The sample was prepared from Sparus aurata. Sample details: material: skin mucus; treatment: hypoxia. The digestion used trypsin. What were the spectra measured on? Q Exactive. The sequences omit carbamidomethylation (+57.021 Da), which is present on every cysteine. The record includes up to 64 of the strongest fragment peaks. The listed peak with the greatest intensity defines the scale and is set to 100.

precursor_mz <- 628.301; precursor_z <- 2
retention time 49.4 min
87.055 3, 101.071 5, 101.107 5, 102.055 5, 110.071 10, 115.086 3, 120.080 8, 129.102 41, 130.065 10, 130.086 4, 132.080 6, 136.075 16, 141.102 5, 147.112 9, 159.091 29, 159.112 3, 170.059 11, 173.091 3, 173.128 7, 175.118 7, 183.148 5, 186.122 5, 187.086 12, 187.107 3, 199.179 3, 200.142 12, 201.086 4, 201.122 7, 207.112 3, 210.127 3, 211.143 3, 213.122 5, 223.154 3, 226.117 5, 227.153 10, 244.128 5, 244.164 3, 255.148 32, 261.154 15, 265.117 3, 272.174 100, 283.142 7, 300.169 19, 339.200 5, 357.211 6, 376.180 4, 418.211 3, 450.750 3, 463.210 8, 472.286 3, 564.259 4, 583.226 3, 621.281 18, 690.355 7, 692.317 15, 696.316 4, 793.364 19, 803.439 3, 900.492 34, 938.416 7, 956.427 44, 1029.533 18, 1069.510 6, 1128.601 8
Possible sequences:
1) WIYTAGTSDNK (0.99)
Bond coverage: 10 of 10
Observed mass: 1254.587 Da
Order not shown by the fragments: none
Matched peaks:
| m/z | ion |
|---|---|
| 272.174 | a2 |
| 956.427 | y9 |
| 129.102 | y1-H2O |
| 159.091 | immonium W |
| 793.364 | y8 |
| 300.169 | b2 |
| 621.281 | y6 |
| 136.075 | immonium Y |
| 692.317 | y7 |
| 261.154 | y2 |
| 147.112 | y1 |
| 463.210 | y4 |
| 938.416 | y9-H2O |
| 1069.510 | y10 |
| 101.107 | immonium K |
| 244.128 | y2-NH3 |
| 130.086 | y1-NH3 |
| 564.259 | y5 |
| 376.180 | y3 |
| 173.091 | int(TA) |
| 265.117 | int(YT) |
| 87.055 | immonium N |
Likely also present: KVEPISMTVPR (2+), giving y1 175.118, b3 357.211, y4 472.286, y6 690.355, y7 803.439, y8 900.492, y9 1029.533, y10 1128.601